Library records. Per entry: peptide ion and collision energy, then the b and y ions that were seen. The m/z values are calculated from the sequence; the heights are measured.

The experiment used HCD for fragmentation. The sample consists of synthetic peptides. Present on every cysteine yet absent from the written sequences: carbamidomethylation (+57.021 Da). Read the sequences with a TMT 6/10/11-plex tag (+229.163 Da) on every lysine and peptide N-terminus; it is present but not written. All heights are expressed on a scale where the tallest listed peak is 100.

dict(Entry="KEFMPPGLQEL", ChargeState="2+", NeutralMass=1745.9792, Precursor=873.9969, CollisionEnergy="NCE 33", mzs=np.array([132.102, 389.203, 546.320, 587.428, 594.846, 623.357, 656.361, 679.899, 716.471, 743.928, 753.414, 808.450, 863.539, 884.455, 994.580, 1091.632, 1245.707, 1358.791, 1486.849]), intensities=np.array([8, 6, 41, 8, 5, 48, 14, 58, 12, 79, 99, 66, 32, 3, 100, 6, 9, 16, 2]), annotation=["y1", "y3", "b5^2", "b1", "b6^2", "b7^2", "y6", "b8^2", "b2", "b9^2", "y7", "b10^2", "b3", "y8", "b4", "b5", "b7", "b8", "b9"])

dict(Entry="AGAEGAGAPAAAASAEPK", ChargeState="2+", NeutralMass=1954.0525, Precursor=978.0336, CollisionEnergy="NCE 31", mzs=np.array([301.207, 358.229, 376.276, 429.266, 473.328, 558.308, 571.324, 602.371, 615.330, 673.408, 686.367, 743.389, 760.440, 814.426, 827.934, 831.477, 902.514, 911.478, 973.552, 982.516, 1053.553, 1124.590, 1141.641, 1195.627, 1212.679, 1269.700, 1282.659, 1340.737, 1353.696, 1397.759, 1482.739]), intensities=np.array([9, 4, 5, 8, 100, 17, 1, 10, 7, 7, 15, 14, 12, 47, 1, 8, 7, 1, 5, 7, 7, 6, 22, 4, 2, 5, 2, 1, 2, 3, 9]), annotation=["b1", "b2", "y1", "b3", "y2", "b4", "y10^2", "y3", "b5", "y4", "b6", "b7", "y5", "b8", "y17^2", "y6", "y7", "b9", "y8", "b10", "b11", "b12", "y10", "b13", "y11", "y12", "b14", "y13", "b15", "y14", "b16"])

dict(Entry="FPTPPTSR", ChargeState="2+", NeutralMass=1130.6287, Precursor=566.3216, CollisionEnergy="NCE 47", mzs=np.array([175.119, 230.629, 262.151, 279.156, 363.199, 377.239, 460.251, 474.291, 557.304, 575.339, 658.352, 755.405]), intensities=np.array([75, 2, 17, 9, 4, 100, 21, 13, 72, 67, 6, 39]), annotation=["y1", "y4^2", "y2", "y5^2", "y3", "b1", "y4", "b2", "y5", "b3", "y6", "y7"])

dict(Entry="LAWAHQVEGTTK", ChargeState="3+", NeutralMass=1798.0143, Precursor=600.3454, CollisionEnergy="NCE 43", mzs=np.array([343.254, 376.276, 404.737, 414.291, 468.766, 477.323, 496.285, 518.300, 578.371, 600.371, 635.393, 671.408, 764.435, 808.467, 863.504, 991.562]), intensities=np.array([30, 28, 13, 61, 13, 19, 4, 2, 8, 69, 26, 100, 20, 8, 10, 2]), annotation=["b1", "y1", "b5^2", "b2", "b6^2", "y2", "y7^2", "b7^2", "y3", "b3", "y4", "b4", "y5", "b5", "y6", "y7"])

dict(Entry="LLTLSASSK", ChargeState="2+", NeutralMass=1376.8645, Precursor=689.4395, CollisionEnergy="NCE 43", mzs=np.array([343.254, 376.276, 456.338, 463.308, 550.340, 557.386, 621.377, 670.470, 708.409, 757.502, 821.493, 828.539, 915.571, 922.541, 1002.603, 1035.625]), intensities=np.array([100, 25, 49, 21, 25, 41, 17, 15, 28, 14, 13, 4, 4, 13, 1, 8]), annotation=["b1", "y1", "b2", "y2", "y3", "b3", "y4", "b4", "y5", "b5", "y6", "b6", "b7", "y7", "b8", "y8"])

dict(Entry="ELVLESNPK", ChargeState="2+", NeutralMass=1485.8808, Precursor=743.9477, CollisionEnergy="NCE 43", mzs=np.array([359.213, 376.276, 472.297, 473.328, 571.365, 587.371, 674.403, 684.449, 803.446, 813.492, 900.524, 916.530, 1014.567, 1015.599]), intensities=np.array([100, 18, 67, 68, 40, 4, 7, 14, 4, 10, 4, 3, 2, 2]), annotation=["b1", "y1", "b2", "y2", "b3", "y3", "y4", "b4", "y5", "b5", "b6", "y6", "b7", "y7"])

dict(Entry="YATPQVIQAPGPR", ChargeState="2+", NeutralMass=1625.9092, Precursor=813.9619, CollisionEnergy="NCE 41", mzs=np.array([175.119, 272.172, 393.234, 426.246, 464.271, 497.283, 565.318, 625.342, 738.426, 790.430, 837.494, 889.498, 965.553, 1002.582, 1062.605, 1130.641, 1163.653, 1234.690]), intensities=np.array([35, 10, 100, 66, 81, 27, 80, 13, 16, 55, 12, 29, 8, 10, 77, 6, 9, 26]), annotation=["y1", "y2", "b1", "y4", "b2", "y5", "b3", "y6", "y7", "b5", "y8", "b6", "y9", "b7", "y10", "b8", "y11", "y12"])

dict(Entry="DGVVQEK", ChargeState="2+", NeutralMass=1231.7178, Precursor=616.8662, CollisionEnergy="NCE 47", mzs=np.array([345.197, 376.276, 402.219, 501.287, 505.318, 600.355, 633.377, 728.414, 732.445, 888.535]), intensities=np.array([59, 71, 67, 100, 28, 43, 25, 20, 17, 11]), annotation=["b1", "y1", "b2", "b3", "y2", "b4", "y3", "b5", "y4", "y6"])

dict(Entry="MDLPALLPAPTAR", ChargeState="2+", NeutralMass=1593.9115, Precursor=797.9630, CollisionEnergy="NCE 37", mzs=np.array([175.119, 246.156, 361.211, 444.257, 476.238, 515.294, 589.322, 612.346, 686.374, 725.430, 757.412, 838.515, 870.496, 909.552, 983.580, 1006.604, 1119.688, 1151.670, 1234.715, 1420.807]), intensities=np.array([16, 3, 13, 7, 100, 2, 30, 20, 4, 7, 18, 4, 22, 4, 15, 40, 25, 3, 8, 2]), annotation=["y1", "y2", "b1", "y4", "b2", "y5", "b3", "y6", "b4", "y7", "b5", "y8", "b6", "y9", "b7", "y10", "y11", "b9", "y12", "b12"])

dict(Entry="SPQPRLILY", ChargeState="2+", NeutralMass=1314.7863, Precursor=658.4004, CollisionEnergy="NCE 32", mzs=np.array([182.081, 295.165, 317.202, 398.237, 454.779, 500.303, 511.321, 542.314, 567.863, 774.487, 902.546, 999.599, 1021.636, 1134.720]), intensities=np.array([6, 12, 52, 25, 9, 2, 38, 43, 61, 18, 3, 100, 8, 2]), annotation=["y1", "y2", "b1", "b5^2", "b6^2", "y8^2", "b7^2", "b3", "b8^2", "y6", "y7", "y8", "b7", "b8"])

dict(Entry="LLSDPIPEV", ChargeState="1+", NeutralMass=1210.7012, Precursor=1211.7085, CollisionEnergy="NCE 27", mzs=np.array([343.254, 344.182, 456.338, 543.370, 554.318, 658.397, 755.450, 868.534, 869.461, 1094.630]), intensities=np.array([6, 12, 11, 8, 3, 100, 10, 81, 1, 10]), annotation=["b1", "y3", "b2", "b3", "y5", "b4", "b5", "b6", "y8", "b8"])

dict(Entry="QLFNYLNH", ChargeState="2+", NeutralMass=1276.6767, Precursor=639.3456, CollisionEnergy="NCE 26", mzs=np.array([156.077, 270.120, 358.229, 383.204, 471.313, 546.267, 618.381, 660.310, 732.424, 807.378, 895.488, 920.462, 1008.572, 1122.615]), intensities=np.array([95, 59, 11, 9, 12, 9, 17, 4, 53, 3, 78, 3, 85, 100]), annotation=["y1", "y2", "b1", "y3", "b2", "y4", "b3", "y5", "b4", "y6", "b5", "y7", "b6", "b7"])

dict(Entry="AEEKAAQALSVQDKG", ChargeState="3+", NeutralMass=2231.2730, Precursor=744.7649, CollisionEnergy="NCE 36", mzs=np.array([301.207, 430.250, 433.297, 458.779, 494.297, 529.816, 548.324, 559.292, 593.845, 629.364, 676.383, 685.906, 729.422, 775.451, 778.956, 837.501, 842.985, 862.483, 900.499, 902.022, 916.550, 966.544, 975.567, 987.588, 1046.604, 1058.625, 1174.663, 1186.683, 1245.700, 1257.720, 1316.737, 1370.804]), intensities=np.array([11, 12, 86, 14, 26, 41, 26, 10, 100, 96, 38, 56, 48, 22, 8, 6, 8, 51, 26, 7, 3, 6, 17, 6, 18, 6, 7, 6, 5, 6, 3, 5]), annotation=["b1", "b2", "y2", "b4^2", "b5^2", "b6^2", "y3", "b3", "b7^2", "b8^2", "y4", "b9^2", "b10^2", "y5", "b11^2", "y12^2", "b12^2", "y6", "b13^2", "y13^2", "b4", "y14^2", "y7", "b5", "y8", "b6", "y9", "b7", "y10", "b8", "y11", "b9"])